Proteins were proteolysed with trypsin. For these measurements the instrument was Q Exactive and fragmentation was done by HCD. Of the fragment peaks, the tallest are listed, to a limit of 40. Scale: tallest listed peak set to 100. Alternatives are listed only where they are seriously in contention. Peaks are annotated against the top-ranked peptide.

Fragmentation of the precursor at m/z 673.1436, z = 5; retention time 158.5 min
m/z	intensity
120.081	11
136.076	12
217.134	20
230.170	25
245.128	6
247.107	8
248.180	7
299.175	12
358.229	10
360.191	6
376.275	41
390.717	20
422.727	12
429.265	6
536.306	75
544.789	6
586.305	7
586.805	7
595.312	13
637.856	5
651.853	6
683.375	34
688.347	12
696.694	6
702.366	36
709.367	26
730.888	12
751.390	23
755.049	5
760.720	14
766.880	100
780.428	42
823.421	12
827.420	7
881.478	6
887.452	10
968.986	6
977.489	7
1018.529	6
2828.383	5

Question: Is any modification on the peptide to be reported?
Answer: Yes. To report: a TMT 6/10/11-plex tag on the N-terminus, oxidation on M16, carbamidomethylation on C23 and a TMT 6/10/11-plex tag on K24.

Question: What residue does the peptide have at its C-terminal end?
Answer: Lysine, symbol K.

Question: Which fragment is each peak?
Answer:
ion	m/z
b12 2+	766.880
y2	536.306
y4	780.428
y1	376.275
y3	683.375
b11 2+	709.367
whole tag	230.170
y4 2+	390.717
int(PF-CO)	217.134
b9 2+	595.312
immonium Y	136.076
b13 2+	823.421
b5	688.347
b6 2+	422.727
immonium F	120.081
b14 2+	887.452
b1	358.229
b9-NH3 2+	586.805
b9-H2O 2+	586.305
b6-NH3	827.420
y6	1018.529
y5	881.478
int(PF)	245.128
b2	429.265
b8 2+	544.789
b15 2+	968.986
b10 2+	651.853

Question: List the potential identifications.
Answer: [TMT6plex]-QAGSDRPFTLDDLQYM[Oxidation]IFHTPFC[Carbamidomethyl]K[TMT6plex] [confident, 99%]

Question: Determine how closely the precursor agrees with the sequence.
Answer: The calculated value is m/z 673.1408, and the resulting error is +4.1 ppm.

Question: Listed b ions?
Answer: b1, b2, b5, b6, b8, b9, b10, b11, b12, b13, b14 and b15.

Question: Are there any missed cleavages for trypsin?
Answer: It has none.

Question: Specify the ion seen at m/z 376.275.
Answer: Ion y1 is the peak at m/z 376.275: the last residue (K), charge 1+.